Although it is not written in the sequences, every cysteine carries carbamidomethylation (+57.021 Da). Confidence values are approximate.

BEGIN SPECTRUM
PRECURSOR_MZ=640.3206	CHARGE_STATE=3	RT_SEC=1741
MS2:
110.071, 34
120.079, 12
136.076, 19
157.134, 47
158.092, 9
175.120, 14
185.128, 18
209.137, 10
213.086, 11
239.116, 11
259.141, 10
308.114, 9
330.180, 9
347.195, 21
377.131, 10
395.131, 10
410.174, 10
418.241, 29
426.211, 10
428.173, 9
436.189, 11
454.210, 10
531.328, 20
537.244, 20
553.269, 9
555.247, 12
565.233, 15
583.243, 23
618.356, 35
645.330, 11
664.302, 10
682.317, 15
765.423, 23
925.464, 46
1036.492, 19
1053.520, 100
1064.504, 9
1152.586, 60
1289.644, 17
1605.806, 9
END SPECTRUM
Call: ALETNTHVQCFSLAATR - firm
Mods: only the fixed ones
Formula: C81H131N25O27S
Monoisotopic mass: 1917.9367 Da
Mass error: +1.7 ppm
Explained intensity: 69%
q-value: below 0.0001
From protein: Tropomodulin 3 (TMOD3, G1T4H0)
Organism: Oryctolagus cuniculus
Residues the ladder does not order: A1-L2, T4-T6, A14-T16
Peaks accounted for:
110.071 → H immonium
120.079 → F immonium
157.134 → a2
158.092 → y1-NH3
175.120 → y1
185.128 → b2
239.116 → int(TH)
259.141 → y2-NH3
330.180 → y3-NH3
418.241 → y4
454.210 → int(TNTH)
531.328 → y5
618.356 → y6
645.330 → y11^2
765.423 → y7
925.464 → y8
1036.492 → y9-NH3
1053.520 → y9
1152.586 → y10
1289.644 → y11
1605.806 → y14

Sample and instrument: Source species: Oryctolagus cuniculus cuniculus. Protein cleavage by trypsin. Instrument: TripleTOF 5600.